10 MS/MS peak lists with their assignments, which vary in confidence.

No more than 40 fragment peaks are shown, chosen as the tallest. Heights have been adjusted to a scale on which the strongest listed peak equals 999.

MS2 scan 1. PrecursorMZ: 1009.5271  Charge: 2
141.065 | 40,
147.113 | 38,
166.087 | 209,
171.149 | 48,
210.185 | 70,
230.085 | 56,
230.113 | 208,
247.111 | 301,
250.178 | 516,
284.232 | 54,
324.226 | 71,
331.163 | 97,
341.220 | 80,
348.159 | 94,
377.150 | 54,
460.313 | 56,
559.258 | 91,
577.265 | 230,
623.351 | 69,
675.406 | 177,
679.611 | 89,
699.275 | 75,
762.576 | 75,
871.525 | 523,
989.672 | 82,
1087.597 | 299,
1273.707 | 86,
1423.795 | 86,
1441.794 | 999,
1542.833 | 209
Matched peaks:
m/z 147.113: y1 +K
m/z 460.313: y4 +VTI
m/z 675.406: y7 +GGT
m/z 871.525: y9 +PV
m/z 1087.597: y11 +SE
m/z 1273.707: y13 +SV
m/z 1441.794: y15 +PA
m/z 1542.833: y16 +T
m/z 247.111: b2 +VM[Oxidation]
m/z 348.159: b3 +T
m/z 577.265: b5 +QT
m/z 1423.795: y15-H2O
m/z 559.258: b5-H2O
m/z 230.113: TQ internal
m/z 331.163: TQT internal
m/z 377.150: M[Oxidation]TQ internal
Assignment: VM[Oxidation]TQTPASVSEPVGGTVTIK
Estimated probability: 99%
Calculated monoisotopic mass: 2017.0402 Da | Matched intensity: 70% | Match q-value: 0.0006 | Neutral mass: 2017.040 Da

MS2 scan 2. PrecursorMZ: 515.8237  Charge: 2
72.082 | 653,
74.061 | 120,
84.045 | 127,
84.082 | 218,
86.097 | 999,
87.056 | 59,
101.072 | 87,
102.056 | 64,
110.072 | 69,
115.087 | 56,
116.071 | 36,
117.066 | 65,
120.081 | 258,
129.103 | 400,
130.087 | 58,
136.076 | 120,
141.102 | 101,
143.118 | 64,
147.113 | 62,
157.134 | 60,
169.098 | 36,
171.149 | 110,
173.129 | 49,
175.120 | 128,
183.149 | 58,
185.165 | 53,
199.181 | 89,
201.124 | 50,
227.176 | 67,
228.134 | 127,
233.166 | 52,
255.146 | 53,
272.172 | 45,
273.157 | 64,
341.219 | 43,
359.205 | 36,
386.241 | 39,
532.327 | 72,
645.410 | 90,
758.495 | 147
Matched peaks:
m/z 175.120: y1 +R
m/z 272.172: y2 +P
m/z 532.327: y4 +LF
m/z 645.410: y5 +I
m/z 758.495: y6 +L
m/z 273.157: b2 +[Carbamidomethyl]-SK
m/z 386.241: b3 +L
m/z 255.146: b2-H2O
m/z 117.066: a1
m/z 84.082: imm(K-NH3)
m/z 86.097: imm(L/I)
m/z 120.081: imm(F)
Assignment: [Carbamidomethyl]-SKLILFPR
Estimated probability: 60%
Next best: SK[Carbamidomethyl]LILFPR (10%)
Neutral mass: 1029.633 Da

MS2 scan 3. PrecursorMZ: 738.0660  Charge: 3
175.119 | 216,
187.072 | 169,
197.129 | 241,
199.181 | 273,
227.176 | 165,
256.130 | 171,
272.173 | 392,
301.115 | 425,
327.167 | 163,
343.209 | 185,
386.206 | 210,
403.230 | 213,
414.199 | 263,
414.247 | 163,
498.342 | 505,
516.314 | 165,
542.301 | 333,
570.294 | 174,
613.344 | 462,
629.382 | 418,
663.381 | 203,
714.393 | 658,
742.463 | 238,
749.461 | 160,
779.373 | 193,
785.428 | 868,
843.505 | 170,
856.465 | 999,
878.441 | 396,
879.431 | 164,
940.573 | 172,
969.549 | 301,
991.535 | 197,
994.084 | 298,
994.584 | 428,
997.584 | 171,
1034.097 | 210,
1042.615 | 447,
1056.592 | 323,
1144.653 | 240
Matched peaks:
m/z 175.119: y1 +R
m/z 272.173: y2 +P
m/z 343.209: y3 +A
m/z 414.247: y4 +A
m/z 542.301: y5 +Q
m/z 613.344: y6 +A
m/z 714.393: y7 +T
m/z 785.428: y8 +A
m/z 856.465: y9 +A
m/z 969.549: y10 +L
m/z 187.072: b2 +DA
m/z 301.115: b3 +N
m/z 414.199: b4 +I
m/z 570.294: b5 +K[Formyl]
m/z 386.206: a4
m/z 256.130: SPA internal
Assignment: DANIK[Formyl]SPALAFSLAATAQAAPR
Estimated probability: 90%
Calculated monoisotopic mass: 2211.1648 Da | Matched intensity: 49% | Protein: KH domain-containing RNA-binding protein QKI (QKI, Q96PU8) | Neutral mass: 2211.176 Da

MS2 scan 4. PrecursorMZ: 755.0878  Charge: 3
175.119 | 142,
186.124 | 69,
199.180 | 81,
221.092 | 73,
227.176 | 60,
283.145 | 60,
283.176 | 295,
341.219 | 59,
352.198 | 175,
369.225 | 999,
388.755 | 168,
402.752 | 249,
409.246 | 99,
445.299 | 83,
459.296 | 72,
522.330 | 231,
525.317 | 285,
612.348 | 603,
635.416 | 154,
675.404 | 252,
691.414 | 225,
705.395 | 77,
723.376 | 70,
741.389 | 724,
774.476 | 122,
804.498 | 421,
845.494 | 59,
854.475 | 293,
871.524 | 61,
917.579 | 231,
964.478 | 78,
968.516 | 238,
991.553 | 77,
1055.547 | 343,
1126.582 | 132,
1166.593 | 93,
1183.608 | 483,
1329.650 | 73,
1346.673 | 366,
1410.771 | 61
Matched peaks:
m/z 175.119: y1 +R
m/z 854.475: y6
Assignment: GTNTVDGLALLAAVLRHW[Oxidation]LAR
Estimated probability: 25%
Next best: ITGIGLGGRAPRPRYEQAPPR isolated at M+1 (25%); GTNTVDGLALLAAVLRH[Oxidation]WLAR (5%)
Neutral mass: 2262.242 Da

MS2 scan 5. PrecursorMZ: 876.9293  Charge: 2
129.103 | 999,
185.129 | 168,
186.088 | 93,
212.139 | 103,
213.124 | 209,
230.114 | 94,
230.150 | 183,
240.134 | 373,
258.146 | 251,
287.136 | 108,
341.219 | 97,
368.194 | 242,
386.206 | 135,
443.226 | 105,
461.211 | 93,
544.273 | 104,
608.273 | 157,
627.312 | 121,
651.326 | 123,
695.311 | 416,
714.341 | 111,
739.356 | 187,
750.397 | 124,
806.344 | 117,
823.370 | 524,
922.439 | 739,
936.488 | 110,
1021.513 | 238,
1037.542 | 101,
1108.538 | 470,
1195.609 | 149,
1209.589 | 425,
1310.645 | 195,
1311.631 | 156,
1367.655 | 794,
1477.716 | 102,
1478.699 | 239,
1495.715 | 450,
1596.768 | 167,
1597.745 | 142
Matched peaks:
m/z 1310.645: y11
m/z 1367.655: y12 +G
m/z 1495.715: y13 +Q
m/z 258.146: b2 +KE
m/z 386.206: b3 +Q
m/z 443.226: b4 +G
m/z 1477.716: b13
m/z 739.356: b13^2
m/z 129.103: y1-H2O
m/z 1478.699: y13-NH3
m/z 240.134: b2-H2O
m/z 368.194: b3-H2O
m/z 230.150: a2
Assignment: KEQGKLM[Oxidation]GMN[Deamidated]EITEK
Estimated probability: 50%
Next best: KEQGKLMGM[Oxidation]N[Deamidated]EITEK (10%)
Neutral mass: 1751.844 Da

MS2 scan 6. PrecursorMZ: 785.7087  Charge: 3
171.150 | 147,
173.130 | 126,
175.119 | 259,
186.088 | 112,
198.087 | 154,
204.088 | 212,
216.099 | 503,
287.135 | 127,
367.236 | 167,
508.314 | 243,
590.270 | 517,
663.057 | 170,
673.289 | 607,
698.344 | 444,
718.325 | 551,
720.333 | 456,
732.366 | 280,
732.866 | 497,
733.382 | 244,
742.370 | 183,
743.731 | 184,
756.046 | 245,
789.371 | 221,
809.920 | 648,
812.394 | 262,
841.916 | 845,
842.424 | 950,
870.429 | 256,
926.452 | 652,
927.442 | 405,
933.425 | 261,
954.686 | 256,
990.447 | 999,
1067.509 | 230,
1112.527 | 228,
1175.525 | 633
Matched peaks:
m/z 175.119: y1 +R
m/z 590.270: y5
m/z 718.325: y6 +Q
m/z 789.371: y7 +A
m/z 933.425: y9 +GS
m/z 990.447: y10 +G
m/z 1175.525: y12 +GQ
m/z 841.916: y17^2
m/z 216.099: b2 +SQ
m/z 287.135: b3 +A
m/z 673.289: b7
m/z 1067.509: b11
m/z 809.920: y17-CH4SO^2
m/z 198.087: b2-H2O
m/z 186.088: GQ internal
m/z 508.314: PPSIL internal
m/z 842.424: y17^2 M+1
Assignment: SQASGNQPPSILGQGGSAQNM[Oxidation]GPR
Estimated probability: 85%
Next best: SQASGNQPPSILGQGGSAQNMGP[Oxidation]R (5%)
Calculated monoisotopic mass: 2354.1033 Da | Matched intensity: 59% | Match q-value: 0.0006 | Protein: Nuclear receptor coactivator 5 (NCOA5, Q9HCD5) | Neutral mass: 2354.104 Da

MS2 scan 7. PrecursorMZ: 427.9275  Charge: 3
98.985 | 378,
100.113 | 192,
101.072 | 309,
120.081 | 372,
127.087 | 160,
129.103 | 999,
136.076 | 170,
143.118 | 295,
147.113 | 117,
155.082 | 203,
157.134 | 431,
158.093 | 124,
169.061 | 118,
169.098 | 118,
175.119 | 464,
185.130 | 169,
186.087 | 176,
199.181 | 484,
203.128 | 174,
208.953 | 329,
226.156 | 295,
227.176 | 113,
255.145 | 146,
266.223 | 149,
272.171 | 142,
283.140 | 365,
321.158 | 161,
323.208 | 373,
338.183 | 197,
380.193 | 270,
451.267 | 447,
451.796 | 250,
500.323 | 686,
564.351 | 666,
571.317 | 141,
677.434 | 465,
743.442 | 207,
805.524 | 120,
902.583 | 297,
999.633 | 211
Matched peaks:
m/z 175.119: y1 +R
m/z 338.183: y2 +Y
m/z 451.267: y3 +I
m/z 564.351: y4 +L
m/z 677.434: y5 +L
m/z 805.524: y6 +K
m/z 902.583: y7 +P
m/z 451.796: y7^2
m/z 999.633: y8 +P
m/z 500.323: y8^2
m/z 155.082: b2 +PG
m/z 283.140: b3 +Q
m/z 380.193: b4 +P
m/z 158.093: y1-NH3
m/z 321.158: y2-NH3
m/z 127.087: a2
m/z 255.145: a3
m/z 186.087: GQ internal
m/z 199.181: LL-CO internal
m/z 226.156: PK internal
m/z 227.176: LL internal
m/z 323.208: PPK internal
m/z 101.072: imm(Q)
m/z 136.076: imm(Y)
Assignment: PGQPPKLLIYR
Estimated probability: 99%
Calculated monoisotopic mass: 1280.7605 Da | Matched intensity: 62% | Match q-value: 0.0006 | Neutral mass: 1280.761 Da

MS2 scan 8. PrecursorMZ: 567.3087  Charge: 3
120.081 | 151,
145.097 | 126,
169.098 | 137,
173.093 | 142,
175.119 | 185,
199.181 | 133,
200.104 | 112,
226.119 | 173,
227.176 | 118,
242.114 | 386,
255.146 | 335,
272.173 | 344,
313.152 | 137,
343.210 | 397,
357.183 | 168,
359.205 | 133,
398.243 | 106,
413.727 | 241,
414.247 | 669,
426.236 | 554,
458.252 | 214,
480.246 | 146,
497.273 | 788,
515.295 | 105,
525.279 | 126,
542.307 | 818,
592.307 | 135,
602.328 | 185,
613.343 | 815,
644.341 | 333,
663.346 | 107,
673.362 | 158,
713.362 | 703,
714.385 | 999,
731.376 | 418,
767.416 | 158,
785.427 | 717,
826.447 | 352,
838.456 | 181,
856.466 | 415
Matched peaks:
m/z 175.119: y1 +R
m/z 272.173: y2 +P
m/z 343.210: y3 +A
m/z 414.247: y4 +A
m/z 542.307: y5 +Q
m/z 613.343: y6 +A
m/z 714.385: y7 +T
m/z 785.427: y8 +A
m/z 856.466: y9 +A
m/z 602.328: y12^2 +FSL
m/z 242.114: b2 +[Carbamidomethyl]-SP
m/z 313.152: b3 +A
m/z 426.236: b4 +L
m/z 497.273: b5 +A
m/z 644.341: b6 +F
m/z 731.376: b7 +S
m/z 255.146: y2-NH3
m/z 525.279: y5-NH3
m/z 767.416: y8-H2O
m/z 838.456: y9-H2O
m/z 713.362: b7-H2O
m/z 826.447: b8-H2O
m/z 398.243: a4
m/z 145.097: AT-CO internal
m/z 169.098: PA internal
m/z 173.093: AT internal
m/z 200.104: AQ internal
m/z 120.081: imm(F)
Assignment: [Carbamidomethyl]-SPALAFSLAATAQAAPR
Estimated probability: 65%
Neutral mass: 1698.904 Da

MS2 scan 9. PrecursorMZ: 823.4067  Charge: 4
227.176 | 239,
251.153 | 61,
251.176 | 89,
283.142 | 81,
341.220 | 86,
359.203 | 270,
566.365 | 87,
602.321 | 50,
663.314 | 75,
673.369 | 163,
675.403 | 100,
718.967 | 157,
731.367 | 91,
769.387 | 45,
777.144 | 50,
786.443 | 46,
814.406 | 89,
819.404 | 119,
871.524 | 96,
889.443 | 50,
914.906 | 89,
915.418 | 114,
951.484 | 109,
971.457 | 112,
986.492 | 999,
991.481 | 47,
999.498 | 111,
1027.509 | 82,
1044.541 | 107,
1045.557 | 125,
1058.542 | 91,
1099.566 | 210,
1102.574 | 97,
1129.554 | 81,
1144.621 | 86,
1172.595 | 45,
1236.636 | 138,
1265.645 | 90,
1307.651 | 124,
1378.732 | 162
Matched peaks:
m/z 889.443: y7
m/z 986.492: y8 +P
m/z 1099.566: y9 +L
m/z 1236.636: y10 +H
m/z 951.484: y15^2
m/z 819.404: b7
m/z 914.906: b15^2
m/z 971.457: b16^2 +I
Assignment: ADN[Deamidated]KFNKEQQNAFYEILHLPNLTEEQR
Estimated probability: 25%
Next best: ADNKFN[Deamidated]KEQQNAFYEILHLPNLTEEQR (25%); ADNKFNKEQQN[Deamidated]AFYEILHLPNLTEEQR (20%); ADNKFNKEQ[Deamidated]QNAFYEILHLPNLTEEQR (5%)
Neutral mass: 3289.598 Da

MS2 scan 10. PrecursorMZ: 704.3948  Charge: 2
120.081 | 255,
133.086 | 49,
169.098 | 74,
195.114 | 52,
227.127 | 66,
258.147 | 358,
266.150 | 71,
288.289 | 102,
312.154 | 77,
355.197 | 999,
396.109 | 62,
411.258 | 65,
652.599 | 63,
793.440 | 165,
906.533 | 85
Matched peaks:
m/z 258.147: y3 +PAA
m/z 355.197: y4 +P
m/z 312.154: b3 +DPV
m/z 793.440: b8
m/z 906.533: b9 +I
m/z 169.098: AP internal
m/z 195.114: PP internal
m/z 266.150: PPA internal
m/z 411.258: PTVL internal
m/z 120.081: imm(F)
Assignment: DPVAPTVLIFPPAA
Estimated probability: 90%
Calculated monoisotopic mass: 1406.7810 Da | Matched intensity: 87% | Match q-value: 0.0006 | Neutral mass: 1406.775 Da

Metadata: The sample under study is from Homo sapiens. The sample: strain: THP-1; material: nuclear lysate; treatment: anti-QKI5 immunoprecipitation. Cleaved with trypsin. Measured on Q Exactive (HCD).